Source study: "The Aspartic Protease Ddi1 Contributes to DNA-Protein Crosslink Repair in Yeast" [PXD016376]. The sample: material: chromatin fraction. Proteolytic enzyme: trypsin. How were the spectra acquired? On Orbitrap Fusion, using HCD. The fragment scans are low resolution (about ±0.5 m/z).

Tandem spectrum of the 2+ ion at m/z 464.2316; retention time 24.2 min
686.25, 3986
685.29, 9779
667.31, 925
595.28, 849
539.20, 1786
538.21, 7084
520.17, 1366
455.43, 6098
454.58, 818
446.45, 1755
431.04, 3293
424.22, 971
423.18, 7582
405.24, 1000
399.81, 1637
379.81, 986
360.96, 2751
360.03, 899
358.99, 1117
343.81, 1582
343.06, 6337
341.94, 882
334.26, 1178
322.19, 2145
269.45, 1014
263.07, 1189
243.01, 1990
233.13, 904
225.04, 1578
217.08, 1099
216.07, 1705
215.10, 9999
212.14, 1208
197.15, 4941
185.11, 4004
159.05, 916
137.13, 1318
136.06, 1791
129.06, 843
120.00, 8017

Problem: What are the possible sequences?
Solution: ELFDTHR[+10.0083] [firm]

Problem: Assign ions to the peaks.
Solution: 120.00 = Imm-F, 185.11 = y1, 215.10 = a2, 225.04 = b2-H2O, 243.01 = b2, 322.19 = y2, 343.06 = y5^2, 399.81 = y6^2, 423.18 = y3, 424.22 = y3 iso1, 455.43 = precursor-H2O^2, 520.17 = y4-H2O, 538.21 = y4, 539.20 = y4 iso1, 667.31 = y5-H2O, 685.29 = y5, 686.25 = y5 iso1